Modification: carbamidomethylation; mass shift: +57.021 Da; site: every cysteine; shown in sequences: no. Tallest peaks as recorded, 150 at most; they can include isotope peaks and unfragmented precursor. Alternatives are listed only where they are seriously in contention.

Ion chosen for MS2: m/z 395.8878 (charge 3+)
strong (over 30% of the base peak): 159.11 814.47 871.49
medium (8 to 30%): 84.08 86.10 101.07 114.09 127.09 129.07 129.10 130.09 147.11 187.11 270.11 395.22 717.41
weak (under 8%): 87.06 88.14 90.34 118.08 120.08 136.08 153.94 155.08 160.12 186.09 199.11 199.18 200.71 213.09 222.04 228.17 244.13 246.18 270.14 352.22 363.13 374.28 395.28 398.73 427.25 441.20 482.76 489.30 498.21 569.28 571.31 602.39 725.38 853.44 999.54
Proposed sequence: SVGAGPDLDKVK
Assignment confidence: 99%
Error: +1.2 ppm | Intensity explained: 85% | Bond coverage: 10 of 11 | Neutral mass: 1184.642 Da | Order not fixed by the main ion series: S1-V2
Peak identities: immonium K-NH3 84.08, immonium L/I 86.10, internal-GA-CO 101.07, internal-GP-CO 127.09, internal-GA 129.07, y1-H2O 129.10, y1-NH3 130.09, y1 147.11, internal-GP 155.08, a2 159.11, a2+i 160.12, internal-GAG 186.09, b2 187.11, internal-PD 213.09, y2-H2O 228.17, b3 244.13, y2 246.18, internal-GPD 270.11, y3 374.28, y7-H2O^2 398.73, y8-H2O^2 427.25, internal-PDLD 441.20, y4 489.30, y5 602.39, y6 717.41, y7 814.47, y8 871.49, y10 999.54

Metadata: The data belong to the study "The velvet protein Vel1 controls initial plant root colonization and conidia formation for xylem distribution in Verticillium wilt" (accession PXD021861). The sample was sourced from Verticillium dahliae JR2. Experimental condition: strain: JR2; material: mycelium; medium: potato dextrose medium; time: 72 h growth; extract: GFP-Trap affinity pull-down. Digest: trypsin. MS used: Q Exactive HF. Processing: isotope clusters collapsed and converted to charge 1; other peaks left as measured.